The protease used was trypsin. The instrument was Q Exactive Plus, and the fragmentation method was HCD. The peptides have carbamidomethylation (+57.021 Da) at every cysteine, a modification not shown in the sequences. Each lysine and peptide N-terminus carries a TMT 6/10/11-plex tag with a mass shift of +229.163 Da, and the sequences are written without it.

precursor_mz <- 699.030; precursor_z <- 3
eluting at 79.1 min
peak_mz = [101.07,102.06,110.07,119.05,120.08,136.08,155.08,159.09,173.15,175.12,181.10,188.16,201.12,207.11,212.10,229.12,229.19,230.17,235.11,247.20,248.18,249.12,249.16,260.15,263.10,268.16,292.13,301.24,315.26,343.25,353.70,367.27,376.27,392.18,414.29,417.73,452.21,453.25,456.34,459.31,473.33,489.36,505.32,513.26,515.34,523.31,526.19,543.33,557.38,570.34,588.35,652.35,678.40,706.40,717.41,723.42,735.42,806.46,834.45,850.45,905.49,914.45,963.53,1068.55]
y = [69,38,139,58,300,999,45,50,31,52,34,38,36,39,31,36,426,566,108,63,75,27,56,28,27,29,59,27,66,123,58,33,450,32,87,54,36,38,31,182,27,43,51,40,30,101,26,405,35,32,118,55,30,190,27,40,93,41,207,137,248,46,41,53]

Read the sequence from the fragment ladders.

The precursor at m/z 699.030 with charge 3+ has a neutral mass of 2094.068 Da.

Reading from the C-terminal end, the y series starts at water plus a proton (19.018):
y1 376.27: +357.25 = K(+229.16)
y2 523.31: +147.04 = M(+15.99)
y3 652.35: +129.04 = E
y5 914.45: +262.10 = maybe D + F, or M + M; order not shown
From the final y ion to the full peptide (MH+): 1180.63 = a gap (residues unknown)

b series, read from the N-terminus, beginning at a proton (1.007):
b1 343.25: +342.24 = L/I with the terminal +229.16
b2 414.29: +71.04 = A
b3 543.33: +129.04 = E
b4 706.40: +163.07 = Y
b5 834.45: +128.05 = Q
b6 905.49: +71.04 = A
b7 1068.55: +163.06 = Y

Between the cleavages of b 1068.55 and y 914.45, by the precursor mass: 113.08 = L/I

From these steps alone: LAEYQAYL<gap 262.10>EM[+15.9949]K. L is written for L/I.

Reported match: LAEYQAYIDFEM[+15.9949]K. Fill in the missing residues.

DF weighs 262.095, for the gap of 262.10.
The whole peptide comes to 2094.075 Da, against 2094.068 measured.

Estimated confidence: 99%
Explained peaks: immonium Y = 136.08 | whole tag = 230.17 | y1 = 376.27 | b3 = 543.33 | immonium F = 120.08 | b6 = 905.49 | b5 = 834.45 | b4 = 706.40 | y2-64 = 459.31 | y5-64 = 850.45 | b1 = 343.25 | y3-64 = 588.35 | int. AY = 235.11 | y2 = 523.31 | y4-64 = 735.42 | b2 = 414.29 | immonium Q = 101.07 | a1 = 315.26 | int. YQ = 292.13 | y3 = 652.35 | b7 = 1068.55 | y5 = 914.45 | y6-64 = 963.53 | a5 = 806.46 | int. AY-28 = 207.11 | immonium E = 102.06 | int. ID-28 = 201.12 | int. ID = 229.12 | int. YID = 392.18 | a3 = 515.34 | a4 = 678.40 | int. DF = 263.10